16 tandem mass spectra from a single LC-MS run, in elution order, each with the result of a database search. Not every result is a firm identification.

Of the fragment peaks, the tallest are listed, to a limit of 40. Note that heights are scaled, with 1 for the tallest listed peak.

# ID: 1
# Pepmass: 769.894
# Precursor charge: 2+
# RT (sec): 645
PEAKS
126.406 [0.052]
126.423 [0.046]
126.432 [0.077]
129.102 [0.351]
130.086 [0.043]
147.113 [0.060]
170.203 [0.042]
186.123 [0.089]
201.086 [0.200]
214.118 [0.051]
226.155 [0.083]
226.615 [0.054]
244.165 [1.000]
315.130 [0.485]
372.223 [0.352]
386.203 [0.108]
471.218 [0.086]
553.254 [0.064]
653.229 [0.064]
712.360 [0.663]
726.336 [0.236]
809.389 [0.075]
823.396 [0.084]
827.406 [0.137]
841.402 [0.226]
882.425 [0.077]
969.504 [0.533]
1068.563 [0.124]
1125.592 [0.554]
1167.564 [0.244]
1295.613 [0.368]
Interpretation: AENVGVKEPQN(deam)GAPK
Confidence in the match: 99%
Modified residues: deamidation on N11; Calculated mass: 1537.7736 Da; Precursor neutral mass: 1537.773 Da
Labelled peaks: {"y2": 244.165, "y7": 712.360, "y11": 1125.592, "y9": 969.504, "b3": 315.130, "b13": 1295.613, "y4": 372.223, "y1-H2O": 129.102, "b11": 1167.564, "y8": 841.402, "b2": 201.086, "y10": 1068.563, "int. NV-CO": 186.123, "b5": 471.218, "y8-H2O": 823.396, "y2-H2O": 226.155, "b6-NH3": 553.254, "y1": 147.113, "int. NV": 214.118, "y1-NH3": 130.086}

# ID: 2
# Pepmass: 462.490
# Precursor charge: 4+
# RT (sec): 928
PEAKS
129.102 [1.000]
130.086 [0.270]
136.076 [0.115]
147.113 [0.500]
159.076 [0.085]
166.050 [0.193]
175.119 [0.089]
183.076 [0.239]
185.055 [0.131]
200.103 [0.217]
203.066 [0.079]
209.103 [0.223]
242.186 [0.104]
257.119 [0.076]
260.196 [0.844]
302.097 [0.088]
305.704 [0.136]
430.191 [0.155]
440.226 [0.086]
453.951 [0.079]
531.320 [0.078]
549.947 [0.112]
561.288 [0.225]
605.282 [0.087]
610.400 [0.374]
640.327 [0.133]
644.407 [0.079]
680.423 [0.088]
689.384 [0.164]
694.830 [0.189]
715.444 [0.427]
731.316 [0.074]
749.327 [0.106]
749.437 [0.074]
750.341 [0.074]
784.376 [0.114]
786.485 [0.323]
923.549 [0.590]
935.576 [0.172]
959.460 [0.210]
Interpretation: AQGTH(ox)GVHGSPLKADDIK
Confidence in the match: 15%
Other candidates: AQGTHGVH(ox)GSPLKADDIK (15%); AQGTHGVHGSP(ox)LKADDIK (10%)
The doubt is over which residue is modified.
Precursor neutral mass: 1845.931 Da
Labelled peaks (best match): {"y1-H2O": 129.102, "y2": 260.196, "y1": 147.113, "y1-NH3": 130.086, "b2-NH3": 183.076, "y5": 561.288, "b2": 200.103, "y6": 689.384, "int. KADD": 430.191, "int. PLKADD": 640.327, "y16³⁺": 549.947, "y2-H2O": 242.186, "int. ADD": 302.097}

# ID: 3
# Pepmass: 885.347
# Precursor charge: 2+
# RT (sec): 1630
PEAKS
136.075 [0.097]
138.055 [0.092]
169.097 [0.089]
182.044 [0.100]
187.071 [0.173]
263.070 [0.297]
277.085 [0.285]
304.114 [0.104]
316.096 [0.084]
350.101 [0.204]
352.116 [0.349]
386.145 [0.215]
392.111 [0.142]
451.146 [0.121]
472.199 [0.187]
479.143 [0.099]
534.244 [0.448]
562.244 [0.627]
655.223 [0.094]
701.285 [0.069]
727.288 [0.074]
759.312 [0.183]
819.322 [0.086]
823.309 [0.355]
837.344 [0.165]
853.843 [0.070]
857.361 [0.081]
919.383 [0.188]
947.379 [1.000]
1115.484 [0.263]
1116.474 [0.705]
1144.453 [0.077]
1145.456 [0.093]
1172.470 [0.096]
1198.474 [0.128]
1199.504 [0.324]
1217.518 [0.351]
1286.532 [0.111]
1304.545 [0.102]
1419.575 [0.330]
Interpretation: GYFGHPC(cam)QPATSDM(ox)EG
Confidence in the match: 85%
Modified residues: carbamidomethylation on C7 and oxidation on M14; Calculated mass: 1768.6821 Da; Precursor neutral mass: 1768.679 Da
Labelled peaks: {"b8": 947.379, "b5": 562.244, "a5": 534.244, "y8": 823.309, "y3": 352.116, "int. DM(ox)": 263.070, "int. M(ox)E": 277.085, "int. PC(cam)Q": 386.145, "int. SDM(ox)": 350.101, "a8": 919.383, "int. PATSD": 472.199, "y8-CH4SO": 759.312, "y2-H2O": 187.071, "int. DM(ox)E": 392.111, "int. TSDM(ox)": 451.146, "b12-NH3": 1286.532, "int. TSD": 304.114, "int. SDM(ox)E": 479.143, "imm. Y": 136.075, "y6": 655.223, "y11-CH4SO iso1": 1145.456, "int. PA": 169.097, "b7": 819.322, "y11-CH4SO": 1144.453, "b13-NH3²⁺": 701.285}

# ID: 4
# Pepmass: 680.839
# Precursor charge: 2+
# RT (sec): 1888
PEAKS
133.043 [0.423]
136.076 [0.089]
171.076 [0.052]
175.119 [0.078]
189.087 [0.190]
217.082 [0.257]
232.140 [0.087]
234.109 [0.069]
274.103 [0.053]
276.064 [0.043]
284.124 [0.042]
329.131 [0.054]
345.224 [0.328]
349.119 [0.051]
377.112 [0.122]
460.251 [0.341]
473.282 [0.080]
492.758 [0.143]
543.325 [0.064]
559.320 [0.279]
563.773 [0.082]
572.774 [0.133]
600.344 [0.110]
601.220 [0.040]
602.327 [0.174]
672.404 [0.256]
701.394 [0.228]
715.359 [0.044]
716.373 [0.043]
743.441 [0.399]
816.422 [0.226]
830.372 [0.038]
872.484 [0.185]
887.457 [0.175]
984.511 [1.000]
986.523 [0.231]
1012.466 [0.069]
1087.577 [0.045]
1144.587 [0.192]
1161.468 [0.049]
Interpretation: SEGTNEALVN(deam)GIR
Confidence in the match: 99%
Modified residues: deamidation on N10; Calculated mass: 1359.6630 Da; Precursor neutral mass: 1359.663 Da
Labelled peaks: {"y7": 743.441, "y4": 460.251, "y3": 345.224, "y5": 559.320, "b2": 217.082, "y6": 672.404, "y9": 986.523, "y11": 1144.587, "a2": 189.087, "y8": 872.484, "y1": 175.119, "b3": 274.103, "y10": 1087.577}

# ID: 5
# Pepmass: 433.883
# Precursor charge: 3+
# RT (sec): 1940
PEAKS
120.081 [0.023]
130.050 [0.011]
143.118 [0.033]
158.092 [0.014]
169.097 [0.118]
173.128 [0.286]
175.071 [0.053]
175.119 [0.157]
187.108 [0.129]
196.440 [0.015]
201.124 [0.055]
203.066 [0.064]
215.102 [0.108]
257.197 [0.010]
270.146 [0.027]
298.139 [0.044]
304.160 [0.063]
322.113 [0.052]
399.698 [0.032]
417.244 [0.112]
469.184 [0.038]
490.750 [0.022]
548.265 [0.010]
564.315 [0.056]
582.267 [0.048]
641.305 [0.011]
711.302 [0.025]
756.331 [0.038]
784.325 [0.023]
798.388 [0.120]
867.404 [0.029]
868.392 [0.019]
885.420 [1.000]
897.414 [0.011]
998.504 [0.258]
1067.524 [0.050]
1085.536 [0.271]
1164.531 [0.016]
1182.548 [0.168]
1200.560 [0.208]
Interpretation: VDSLSD(-h2o)HFIER
Confidence in the match: 90%
Modified residues: dehydration on D6; Calculated mass: 1298.6255 Da; Precursor neutral mass: 1298.627 Da
Labelled peaks: {"y7": 885.420, "int. SL-CO": 173.128, "y9": 1085.536, "y8": 998.504, "y10": 1200.560, "y10-H2O": 1182.548, "y1": 175.119, "a2": 187.108, "y6": 798.388, "y3": 417.244, "b2": 215.102, "int. DS": 203.066, "y2": 304.160, "y4": 564.315, "int. SL": 201.124, "int. DS-CO": 175.071, "int. SD(-h2o)H": 322.113, "y9-H2O": 1067.524, "int. LSD(-h2o)": 298.139, "int. SD(-h2o)HF": 469.184, "y6²⁺": 399.698, "y7-H2O": 867.404, "imm. F": 120.081, "y8-H2O²⁺": 490.750, "y7-NH3": 868.392, "y1-NH3": 158.092}

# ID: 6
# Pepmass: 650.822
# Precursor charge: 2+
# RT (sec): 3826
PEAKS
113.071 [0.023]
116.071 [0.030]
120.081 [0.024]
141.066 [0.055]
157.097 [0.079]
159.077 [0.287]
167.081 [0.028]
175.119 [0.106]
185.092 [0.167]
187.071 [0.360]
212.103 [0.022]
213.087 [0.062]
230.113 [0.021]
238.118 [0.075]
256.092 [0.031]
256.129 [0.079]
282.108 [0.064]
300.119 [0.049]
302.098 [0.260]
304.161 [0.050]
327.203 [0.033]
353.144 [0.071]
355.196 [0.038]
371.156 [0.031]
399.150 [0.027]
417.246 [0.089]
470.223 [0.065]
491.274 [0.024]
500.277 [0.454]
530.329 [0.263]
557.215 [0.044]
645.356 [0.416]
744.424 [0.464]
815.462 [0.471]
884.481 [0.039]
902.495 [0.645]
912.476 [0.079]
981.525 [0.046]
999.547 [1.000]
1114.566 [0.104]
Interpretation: N(deam)ADPSAVDLLER
Confidence in the match: 98%
Modified residues: deamidation on N1; Calculated mass: 1299.6307 Da; Precursor neutral mass: 1299.629 Da
Labelled peaks: {"y9": 999.547, "y8": 902.495, "y7": 815.462, "y6": 744.424, "y9²⁺": 500.277, "y5": 645.356, "b2": 187.071, "a2": 159.077, "y4": 530.329, "b3": 302.098, "int. PS": 185.092, "y1": 175.119, "y10": 1114.566, "y3": 417.246, "int. PSA": 256.129, "int. PS-CO": 157.097, "int. PSA-H2O": 238.118, "int. PSAVD": 470.223, "int. DPS-H2O": 282.108, "int. DP": 213.087, "y2": 304.161, "int. DPS": 300.119, "b6": 557.215, "y8-H2O": 884.481, "int. PSAV": 355.196, "a4": 371.156, "int. PS-H2O": 167.081, "b4": 399.150, "y9-H2O²⁺": 491.274}

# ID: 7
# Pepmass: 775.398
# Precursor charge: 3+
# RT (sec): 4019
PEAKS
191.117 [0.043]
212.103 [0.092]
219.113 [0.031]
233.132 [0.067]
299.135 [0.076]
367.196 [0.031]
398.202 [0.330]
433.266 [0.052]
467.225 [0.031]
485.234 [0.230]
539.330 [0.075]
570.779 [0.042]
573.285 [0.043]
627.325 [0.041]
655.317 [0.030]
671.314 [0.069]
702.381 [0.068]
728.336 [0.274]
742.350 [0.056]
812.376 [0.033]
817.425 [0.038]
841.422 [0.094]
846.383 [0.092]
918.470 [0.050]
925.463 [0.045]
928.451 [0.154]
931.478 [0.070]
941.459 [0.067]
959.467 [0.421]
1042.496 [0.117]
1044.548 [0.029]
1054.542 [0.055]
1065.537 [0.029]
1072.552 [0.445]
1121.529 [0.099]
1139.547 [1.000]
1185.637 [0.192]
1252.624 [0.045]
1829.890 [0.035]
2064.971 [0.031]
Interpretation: SKEEVESGLIIPNSLGWSPD(-h2o)GK
Confidence in the match: 85%
Modified residues: dehydration on D20; Calculated mass: 2323.1696 Da; Precursor neutral mass: 2323.172 Da
Labelled peaks: {"y11": 1139.547, "b10": 1072.552, "b9": 959.467, "y4": 398.202, "y7": 728.336, "y5": 485.234, "b11": 1185.637, "y9": 928.451, "y10": 1042.496, "y11-H2O": 1121.529, "y8": 841.422, "int. PN": 212.103, "b8": 846.383, "int. PNS": 299.135, "a9": 931.478, "y6": 671.314, "b9-H2O": 941.459, "b10-H2O": 1054.542, "y12": 1252.624, "b5": 573.285, "y5-H2O": 467.225, "int. PNSLGW": 655.317}

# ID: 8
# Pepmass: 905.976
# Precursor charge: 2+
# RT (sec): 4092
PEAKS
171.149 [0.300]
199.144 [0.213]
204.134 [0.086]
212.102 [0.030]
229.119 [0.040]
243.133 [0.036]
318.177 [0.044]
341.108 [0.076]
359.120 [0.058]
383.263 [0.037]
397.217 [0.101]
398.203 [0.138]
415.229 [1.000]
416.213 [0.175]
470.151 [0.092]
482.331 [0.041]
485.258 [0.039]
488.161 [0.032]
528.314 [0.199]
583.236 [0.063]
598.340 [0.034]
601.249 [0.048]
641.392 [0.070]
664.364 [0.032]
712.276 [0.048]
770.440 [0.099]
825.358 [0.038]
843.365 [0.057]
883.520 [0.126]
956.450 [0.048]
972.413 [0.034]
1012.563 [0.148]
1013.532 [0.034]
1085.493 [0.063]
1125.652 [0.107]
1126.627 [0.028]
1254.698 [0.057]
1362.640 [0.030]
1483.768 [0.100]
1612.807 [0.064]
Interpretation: VVENN(deam)ELELEIIPNGK
Confidence in the match: 50%
Other candidates: VVEN(deam)NELELEIIPNGK (45%)
The doubt is over which residue is modified.
Precursor neutral mass: 1809.937 Da
Labelled peaks (best match): {"y4": 415.229, "a2": 171.149, "b2": 199.144, "y5": 528.314, "y9": 1012.563, "y4-NH3": 398.203, "y8": 883.520, "y10": 1125.652, "y4-H2O": 397.217, "y13": 1483.768, "y7": 770.440, "y2": 204.134, "int. ENN(deam)-H2O": 341.108, "y6": 641.392, "y14": 1612.807, "int. ENN(deam)": 359.120, "y11": 1254.698, "y3": 318.177, "int. VE": 229.119, "int. ELEL": 485.258, "int. EL": 243.133, "int. ENN(deam)E": 488.161, "int. PN": 212.102}

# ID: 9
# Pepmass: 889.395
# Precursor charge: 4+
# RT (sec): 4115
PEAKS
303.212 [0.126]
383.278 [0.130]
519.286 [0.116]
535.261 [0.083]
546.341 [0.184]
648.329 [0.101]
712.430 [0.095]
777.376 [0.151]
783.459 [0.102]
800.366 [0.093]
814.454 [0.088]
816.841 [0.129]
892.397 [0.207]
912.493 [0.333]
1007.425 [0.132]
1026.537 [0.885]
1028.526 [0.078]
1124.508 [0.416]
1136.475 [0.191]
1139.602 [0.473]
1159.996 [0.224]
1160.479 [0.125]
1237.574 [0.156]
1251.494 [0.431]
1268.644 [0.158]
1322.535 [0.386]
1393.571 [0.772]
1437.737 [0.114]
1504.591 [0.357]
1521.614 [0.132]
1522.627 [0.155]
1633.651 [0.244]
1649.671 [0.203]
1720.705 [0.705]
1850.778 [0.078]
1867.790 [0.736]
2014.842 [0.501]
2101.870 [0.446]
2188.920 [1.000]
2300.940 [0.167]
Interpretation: LIRYPS(ph)AENLESSFFAQQAADEDDEESEKR
Confidence in the match: 95%
Modified residues: phosphorylation on S6; Calculated mass: 3553.5522 Da; Precursor neutral mass: 3553.551 Da
Labelled peaks: {"y19": 2188.920, "b9-H3PO4": 1026.537, "y12": 1393.571, "y16": 1867.790, "y15": 1720.705, "y17": 2014.842, "b10-H3PO4": 1139.602, "y18": 2101.870, "y10": 1251.494, "b9": 1124.508, "y11": 1322.535, "y13-NH3": 1504.591, "b8-H3PO4": 912.493, "y7": 892.397, "y14": 1649.671, "y9": 1136.475, "b4": 546.341, "y20-NH3": 2300.940, "b11-H3PO4": 1268.644, "b10": 1237.574, "y13 iso1": 1522.627, "y6": 777.376, "y13": 1521.614, "y8": 1007.425, "b3": 383.278, "y14-NH3²⁺": 816.841, "y2": 303.212, "y4": 519.286, "b7-H3PO4": 783.459, "y5": 648.329, "y16-NH3": 1850.778}

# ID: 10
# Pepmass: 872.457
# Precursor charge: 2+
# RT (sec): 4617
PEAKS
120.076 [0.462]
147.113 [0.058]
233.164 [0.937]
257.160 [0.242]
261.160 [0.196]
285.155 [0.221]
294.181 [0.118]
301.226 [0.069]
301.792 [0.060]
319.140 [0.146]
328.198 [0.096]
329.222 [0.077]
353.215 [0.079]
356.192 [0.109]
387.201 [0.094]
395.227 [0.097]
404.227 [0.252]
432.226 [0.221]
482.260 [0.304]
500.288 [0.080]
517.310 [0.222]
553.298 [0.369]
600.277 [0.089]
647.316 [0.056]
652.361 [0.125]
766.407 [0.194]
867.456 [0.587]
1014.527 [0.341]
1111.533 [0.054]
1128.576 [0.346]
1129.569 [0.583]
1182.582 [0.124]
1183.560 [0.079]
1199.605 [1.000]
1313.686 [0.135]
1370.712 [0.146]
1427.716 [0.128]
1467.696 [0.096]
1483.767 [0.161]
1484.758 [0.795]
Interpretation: FIGGGIANFTNVASTFK
Confidence in the match: 99%
Modified residues: none; Calculated mass: 1742.8992 Da; Precursor neutral mass: 1742.899 Da
Labelled peaks: {"y11": 1199.605, "a2": 233.164, "y8": 867.456, "y5": 553.298, "y10": 1128.576, "y9": 1014.527, "y4": 482.260, "a5": 404.227, "b5": 432.226, "int. NVA": 285.155, "b2": 261.160, "y7": 766.407, "y15": 1483.767, "y6": 652.361, "y11-NH3": 1182.582, "y2": 294.181, "int. GIAN": 356.192, "y3": 395.227, "y1": 147.113, "y10-NH3": 1111.533}

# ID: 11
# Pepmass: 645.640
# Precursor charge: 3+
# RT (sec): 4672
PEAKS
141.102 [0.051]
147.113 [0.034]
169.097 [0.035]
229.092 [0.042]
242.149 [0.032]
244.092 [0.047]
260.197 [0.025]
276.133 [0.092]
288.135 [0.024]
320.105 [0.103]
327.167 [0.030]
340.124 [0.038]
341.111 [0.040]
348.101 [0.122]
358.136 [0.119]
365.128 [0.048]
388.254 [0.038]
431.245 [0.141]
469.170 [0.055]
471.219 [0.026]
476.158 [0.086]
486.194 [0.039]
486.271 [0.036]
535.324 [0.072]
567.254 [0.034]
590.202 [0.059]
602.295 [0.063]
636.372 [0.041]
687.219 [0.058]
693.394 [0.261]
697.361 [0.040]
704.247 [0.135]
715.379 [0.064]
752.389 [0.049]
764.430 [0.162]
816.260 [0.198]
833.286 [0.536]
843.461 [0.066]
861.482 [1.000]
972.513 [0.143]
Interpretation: C(pyrocam)GFQNNEIQPAGTFQLK
Confidence in the match: 70%
Precursor neutral mass: 1933.898 Da
Labelled peaks: {"y8": 861.482, "b7": 833.286, "y6": 693.394, "b7-NH3": 816.260, "y7": 764.430, "y9-NH3": 972.513, "y8²⁺": 431.245, "b6": 704.247, "b3": 348.101, "int. NNE": 358.136, "a3": 320.105, "int. FQ": 276.133, "b4": 476.158, "y4": 535.324, "int. PAGTFQ": 602.295, "b5": 590.202, "b6-NH3": 687.219, "int. PA-CO": 141.102, "int. NE": 244.092, "int. NN": 229.092, "y5": 636.372, "int. QNNE": 486.194, "y3": 388.254, "int. NNE-H2O": 340.124, "y9-H2O²⁺": 486.271, "int. PA": 169.097, "y1": 147.113, "int. IQ": 242.149, "int. PAGT": 327.167, "int. NNEI": 471.219, "y2": 260.197}

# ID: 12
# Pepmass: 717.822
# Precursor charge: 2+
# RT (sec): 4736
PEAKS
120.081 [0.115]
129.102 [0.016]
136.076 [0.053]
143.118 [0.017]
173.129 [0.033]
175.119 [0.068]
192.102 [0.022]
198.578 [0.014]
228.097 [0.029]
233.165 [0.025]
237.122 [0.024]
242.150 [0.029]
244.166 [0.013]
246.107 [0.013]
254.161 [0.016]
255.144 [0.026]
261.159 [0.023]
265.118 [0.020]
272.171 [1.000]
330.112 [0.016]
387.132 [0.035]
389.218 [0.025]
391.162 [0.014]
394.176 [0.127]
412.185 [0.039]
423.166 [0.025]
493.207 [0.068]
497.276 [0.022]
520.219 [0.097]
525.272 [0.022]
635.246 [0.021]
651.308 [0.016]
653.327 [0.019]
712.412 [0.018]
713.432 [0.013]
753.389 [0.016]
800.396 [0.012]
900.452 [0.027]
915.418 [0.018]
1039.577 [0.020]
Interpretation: YTFLQFDPC(triox)PR
Confidence in the match: 90%
Modified residues: trioxidation on C9; Calculated mass: 1433.6286 Da; Precursor neutral mass: 1433.629 Da
Labelled peaks: {"y2": 272.171, "b3-H2O": 394.176, "imm. F": 120.081, "y4": 520.219, "y1": 175.119, "imm. Y": 136.076, "b3": 412.185, "int. LQ": 242.150, "y2-NH3": 255.144, "int. FLQ": 389.218, "int. FL-CO": 233.165, "y3": 423.166, "a2": 237.122, "int. FL": 261.159, "a4": 497.276, "b4": 525.272, "y5": 635.246, "b2": 265.118, "b5": 653.327, "b7": 915.418, "y2-H2O": 254.161, "int. QFD": 391.162, "b6": 800.396}

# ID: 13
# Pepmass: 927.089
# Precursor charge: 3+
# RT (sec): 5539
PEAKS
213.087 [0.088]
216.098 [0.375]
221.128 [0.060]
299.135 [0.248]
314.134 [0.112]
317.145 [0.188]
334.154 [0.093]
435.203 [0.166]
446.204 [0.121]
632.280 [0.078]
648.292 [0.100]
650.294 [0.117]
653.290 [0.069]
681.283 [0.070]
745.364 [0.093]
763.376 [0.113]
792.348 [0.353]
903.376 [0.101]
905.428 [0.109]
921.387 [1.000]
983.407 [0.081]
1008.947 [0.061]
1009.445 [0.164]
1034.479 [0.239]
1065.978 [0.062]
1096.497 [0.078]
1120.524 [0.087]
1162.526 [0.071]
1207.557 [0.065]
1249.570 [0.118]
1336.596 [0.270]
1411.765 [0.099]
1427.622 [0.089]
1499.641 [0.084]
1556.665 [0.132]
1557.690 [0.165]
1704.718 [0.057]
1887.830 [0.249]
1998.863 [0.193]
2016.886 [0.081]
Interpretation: SQTFWLPDTFGYSSQLPQLC(gsh)R
Confidence in the match: 85%
Modified residues: glutathionylation on C20; Calculated mass: 2778.2418 Da; Precursor neutral mass: 2778.245 Da
Labelled peaks: {"y5": 921.387, "b2": 216.098, "y9": 1336.596, "b3-H2O": 299.135, "y6": 1034.479, "y15-H2O": 1998.863, "b3": 317.145, "int. TFW": 435.203, "y11": 1556.665, "b4-H2O": 446.204, "y8": 1249.570, "b5": 650.294, "b6": 763.376, "int. PDT": 314.134, "b6-H2O": 745.364, "int. FW": 334.154, "int. PD": 213.087, "y10": 1499.641, "y15": 2016.886, "b5-H2O": 632.280, "y7": 1162.526, "int. PDTFGY": 681.283, "y15²⁺": 1008.947}

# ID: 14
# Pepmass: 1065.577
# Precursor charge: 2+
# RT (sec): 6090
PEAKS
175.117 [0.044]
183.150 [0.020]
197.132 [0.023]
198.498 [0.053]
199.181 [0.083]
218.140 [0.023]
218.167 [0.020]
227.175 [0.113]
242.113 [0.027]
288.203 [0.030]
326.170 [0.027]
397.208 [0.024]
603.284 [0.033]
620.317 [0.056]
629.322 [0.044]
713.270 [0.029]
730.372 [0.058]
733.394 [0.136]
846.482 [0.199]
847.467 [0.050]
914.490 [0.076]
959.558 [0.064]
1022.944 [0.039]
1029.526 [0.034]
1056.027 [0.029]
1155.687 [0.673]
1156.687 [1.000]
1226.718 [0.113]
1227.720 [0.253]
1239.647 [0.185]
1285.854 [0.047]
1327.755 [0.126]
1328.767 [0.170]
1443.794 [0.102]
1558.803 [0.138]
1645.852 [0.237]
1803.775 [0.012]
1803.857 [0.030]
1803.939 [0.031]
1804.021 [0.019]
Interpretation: LLTGTSDDTAPVILLW(diox)NLR
Confidence in the match: 85%
Modified residues: dioxidation on W16; Calculated mass: 2129.1368 Da; Precursor neutral mass: 2129.139 Da
Labelled peaks: {"y9": 1155.687, "y6": 846.482, "y11 iso1": 1328.767, "y5": 733.394, "y11": 1327.755, "b2": 227.175, "y10": 1226.718, "a2": 199.181, "y7": 959.558, "y4": 620.317, "y1": 175.117, "y4-NH3": 603.284, "y2": 288.203}

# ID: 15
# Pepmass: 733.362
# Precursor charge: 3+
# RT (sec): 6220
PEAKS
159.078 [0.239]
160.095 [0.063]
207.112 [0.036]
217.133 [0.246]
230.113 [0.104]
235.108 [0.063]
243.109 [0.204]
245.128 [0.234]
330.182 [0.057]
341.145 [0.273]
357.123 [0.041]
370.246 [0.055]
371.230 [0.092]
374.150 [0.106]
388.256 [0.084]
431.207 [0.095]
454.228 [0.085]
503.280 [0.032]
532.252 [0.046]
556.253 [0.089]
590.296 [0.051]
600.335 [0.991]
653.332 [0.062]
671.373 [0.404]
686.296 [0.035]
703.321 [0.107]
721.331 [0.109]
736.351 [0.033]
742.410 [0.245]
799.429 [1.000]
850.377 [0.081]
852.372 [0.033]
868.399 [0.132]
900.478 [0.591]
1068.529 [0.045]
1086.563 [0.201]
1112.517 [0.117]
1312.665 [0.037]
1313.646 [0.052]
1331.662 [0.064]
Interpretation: FSINQMFPFWTGAAPDQLK
Confidence in the match: 99%
Modified residues: none; Calculated mass: 2197.0666 Da; Precursor neutral mass: 2197.064 Da
Labelled peaks: {"y8": 799.429, "y5": 600.335, "y9": 900.478, "y6": 671.373, "int. PDQ": 341.145, "int. FP-CO": 217.133, "y7": 742.410, "int. TG": 159.078, "int. FP": 245.128, "int. NQ": 243.109, "y10": 1086.563, "b7": 868.399, "b9": 1112.517, "b6": 721.331, "b6-H2O": 703.321, "int. NQM": 374.150, "int. TGA": 230.113, "int. PFW": 431.207, "y3-NH3": 371.230, "int. PDQL": 454.228, "y3": 388.256, "b7-H2O": 850.377, "b2": 235.108, "b3-H2O": 330.182, "y3-H2O": 370.246, "y12-NH3": 1313.646, "b5": 590.296, "int. PFWT": 532.252, "y10-H2O": 1068.529, "y12-H2O": 1312.665, "a2": 207.112, "y4": 503.280}

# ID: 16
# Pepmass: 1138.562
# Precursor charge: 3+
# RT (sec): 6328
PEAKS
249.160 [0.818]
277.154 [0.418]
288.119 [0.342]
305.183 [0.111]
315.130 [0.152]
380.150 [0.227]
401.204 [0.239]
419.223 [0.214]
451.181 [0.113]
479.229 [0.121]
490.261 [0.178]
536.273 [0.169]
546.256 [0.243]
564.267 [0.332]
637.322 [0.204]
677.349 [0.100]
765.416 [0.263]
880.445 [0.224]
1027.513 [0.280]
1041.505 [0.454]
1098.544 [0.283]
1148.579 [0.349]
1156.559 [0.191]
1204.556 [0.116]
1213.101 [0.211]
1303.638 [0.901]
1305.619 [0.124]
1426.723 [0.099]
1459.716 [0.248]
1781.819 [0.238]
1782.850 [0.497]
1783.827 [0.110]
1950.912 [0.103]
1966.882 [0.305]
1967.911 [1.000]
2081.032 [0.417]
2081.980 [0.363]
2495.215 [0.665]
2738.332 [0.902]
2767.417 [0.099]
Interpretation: LYTDAINEAQTILWN(-nh3)GPAGVFEFDKFANGTK
Confidence in the match: 70%
Precursor neutral mass: 3412.664 Da
Labelled peaks: {"y18": 1967.911, "y11": 1303.638, "a2": 249.160, "b2": 277.154, "y19": 2081.032, "int. TDA": 288.119, "b5": 564.267, "y9": 1027.513, "y7": 765.416, "y13": 1459.716, "b5-H2O": 546.256, "int. TDAI": 401.204, "y17": 1781.819, "y8": 880.445, "y4": 419.223, "y6": 637.322, "y10": 1156.559, "y5": 490.261, "a5": 536.273, "int. NEA": 315.130, "int. YTDA": 451.181, "y3": 305.183, "y18-NH3": 1950.912, "b6": 677.349}

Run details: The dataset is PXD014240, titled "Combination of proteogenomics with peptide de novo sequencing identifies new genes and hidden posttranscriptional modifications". The sample under study is from Sordaria macrospora. Conditions of this sample: strain: R19027 (wild type); genotype: wild type; genome: PRJNA391581; material: mycelium; time: 7 days; medium: BMM liquid medium; method: trypsin digestion, pH 8. Enzyme: trypsin.